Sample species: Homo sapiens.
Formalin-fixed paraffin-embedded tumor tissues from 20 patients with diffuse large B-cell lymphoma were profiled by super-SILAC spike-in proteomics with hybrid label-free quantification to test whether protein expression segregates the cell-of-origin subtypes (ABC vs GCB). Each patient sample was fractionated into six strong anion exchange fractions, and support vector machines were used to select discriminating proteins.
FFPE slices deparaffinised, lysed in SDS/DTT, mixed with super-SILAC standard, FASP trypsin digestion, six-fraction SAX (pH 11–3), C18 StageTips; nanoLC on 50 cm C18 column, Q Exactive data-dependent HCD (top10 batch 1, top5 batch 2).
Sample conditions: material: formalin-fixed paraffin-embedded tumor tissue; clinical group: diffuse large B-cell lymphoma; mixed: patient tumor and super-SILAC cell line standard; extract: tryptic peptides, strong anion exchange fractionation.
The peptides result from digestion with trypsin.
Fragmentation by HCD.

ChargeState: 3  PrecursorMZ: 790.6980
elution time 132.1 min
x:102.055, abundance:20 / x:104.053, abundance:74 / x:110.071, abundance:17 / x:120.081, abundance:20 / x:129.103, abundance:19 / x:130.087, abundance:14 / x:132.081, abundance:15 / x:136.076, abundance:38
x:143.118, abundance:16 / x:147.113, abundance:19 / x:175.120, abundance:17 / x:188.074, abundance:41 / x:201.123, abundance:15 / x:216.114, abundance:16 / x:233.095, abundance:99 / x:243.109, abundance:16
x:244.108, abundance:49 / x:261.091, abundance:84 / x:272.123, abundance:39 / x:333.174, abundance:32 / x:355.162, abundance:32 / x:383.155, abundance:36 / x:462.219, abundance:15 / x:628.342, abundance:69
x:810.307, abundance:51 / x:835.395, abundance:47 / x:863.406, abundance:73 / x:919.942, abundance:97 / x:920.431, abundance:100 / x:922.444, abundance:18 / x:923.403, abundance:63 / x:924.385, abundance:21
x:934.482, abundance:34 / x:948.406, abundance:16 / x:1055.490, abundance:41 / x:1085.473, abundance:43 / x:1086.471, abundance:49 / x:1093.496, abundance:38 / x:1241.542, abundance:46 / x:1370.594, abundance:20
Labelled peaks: 233.095 a2, 919.942 y17(2+), 261.091 b2, 104.053 immonium M, 863.406 y16(2+), 1086.471 y9 isotope, 1241.542 y11, 1085.473 y9, 1055.490 y20(2+), 272.123 internal-N(+0.98)GV, 333.174 y3, 1370.594 y12, 102.055 immonium E, 129.103 y1-H2O, 147.113 y1, 110.071 immonium H, 948.406 y8, 243.109 internal-GNA, 462.219 y4, 130.087 y1-NH3
Rank 1: MEN(+0.98)GVLGNALEGVHVEEEEGEK
ID confidence: 90%
Mods: deamidation on N3
Calculated mass: 2369.0693 Da
Precursor error: +1.2 ppm
Matched intensity: 53%
Organism: Homo sapiens
Precursor neutral mass: 2369.072 Da
Order not fixed by the main ion series: M1-E2, N3-V5, G7-L10, G12-V13, V15-E18, G20-E21